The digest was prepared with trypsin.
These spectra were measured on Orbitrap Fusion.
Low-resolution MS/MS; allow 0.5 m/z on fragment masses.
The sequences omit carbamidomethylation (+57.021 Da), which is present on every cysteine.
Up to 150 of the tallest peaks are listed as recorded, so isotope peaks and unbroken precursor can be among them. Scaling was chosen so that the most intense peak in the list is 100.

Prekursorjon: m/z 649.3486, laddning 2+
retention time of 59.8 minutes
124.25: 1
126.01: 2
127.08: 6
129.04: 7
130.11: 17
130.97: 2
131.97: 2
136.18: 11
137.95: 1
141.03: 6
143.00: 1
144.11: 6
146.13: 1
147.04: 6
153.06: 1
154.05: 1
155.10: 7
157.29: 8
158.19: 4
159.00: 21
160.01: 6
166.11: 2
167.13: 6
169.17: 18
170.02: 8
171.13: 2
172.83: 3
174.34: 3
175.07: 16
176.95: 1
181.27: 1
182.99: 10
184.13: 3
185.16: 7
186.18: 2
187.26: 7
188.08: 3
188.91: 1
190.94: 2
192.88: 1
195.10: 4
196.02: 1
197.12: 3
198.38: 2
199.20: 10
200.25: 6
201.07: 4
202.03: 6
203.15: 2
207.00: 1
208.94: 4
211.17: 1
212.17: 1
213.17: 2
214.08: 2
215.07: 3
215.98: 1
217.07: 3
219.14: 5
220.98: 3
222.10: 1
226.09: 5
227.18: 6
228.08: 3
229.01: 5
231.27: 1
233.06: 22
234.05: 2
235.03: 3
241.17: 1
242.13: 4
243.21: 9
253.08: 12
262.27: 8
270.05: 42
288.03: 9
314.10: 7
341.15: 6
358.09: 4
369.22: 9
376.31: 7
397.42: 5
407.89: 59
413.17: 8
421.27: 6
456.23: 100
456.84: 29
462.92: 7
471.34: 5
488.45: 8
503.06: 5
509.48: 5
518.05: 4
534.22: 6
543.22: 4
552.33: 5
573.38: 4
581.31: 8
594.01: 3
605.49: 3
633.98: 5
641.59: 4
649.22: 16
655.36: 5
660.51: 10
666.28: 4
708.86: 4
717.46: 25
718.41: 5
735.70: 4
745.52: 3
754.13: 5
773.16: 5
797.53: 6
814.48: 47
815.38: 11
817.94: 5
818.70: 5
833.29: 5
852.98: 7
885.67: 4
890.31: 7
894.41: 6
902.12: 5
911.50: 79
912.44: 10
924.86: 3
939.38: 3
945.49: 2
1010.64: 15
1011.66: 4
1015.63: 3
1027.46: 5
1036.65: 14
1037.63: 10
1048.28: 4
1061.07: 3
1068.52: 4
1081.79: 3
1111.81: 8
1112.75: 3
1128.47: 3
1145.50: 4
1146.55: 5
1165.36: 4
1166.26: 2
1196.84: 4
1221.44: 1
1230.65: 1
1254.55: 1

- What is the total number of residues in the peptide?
  12 residues.

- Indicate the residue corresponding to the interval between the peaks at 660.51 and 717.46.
  A gap of 56.95 fits glycine (G), residue mass 57.02.

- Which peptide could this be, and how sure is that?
  WTVPPGATEIAR
Posterior probability: 99%

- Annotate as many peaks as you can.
  y1 = 175.07; b2-H2O = 270.05; b3-H2O = 369.22; y8^2+ = 407.89; y9^2+ or a4 = 456.23; y4-NH3 = 471.34; y4 = 488.45; b5 = 581.31; y6 = 660.51; y7 = 717.46; y7 iso1 = 718.41; y8 = 814.48; y8 iso1 = 815.38; y9 = 911.50; y9 iso1 = 912.44; y10 = 1010.64; y10 iso1 = 1011.66; y11 = 1111.81; y11 iso1 = 1112.75

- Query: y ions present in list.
  y1, y4, y6, y7, y8, y9, y10 and y11.

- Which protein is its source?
  Glutamine amidotransferase class-I (MSMEI_4116, I7FPD2), residues 153 to 164; number of other genes with the same peptide: 1.

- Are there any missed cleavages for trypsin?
  Count: 0.

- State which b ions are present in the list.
  b5.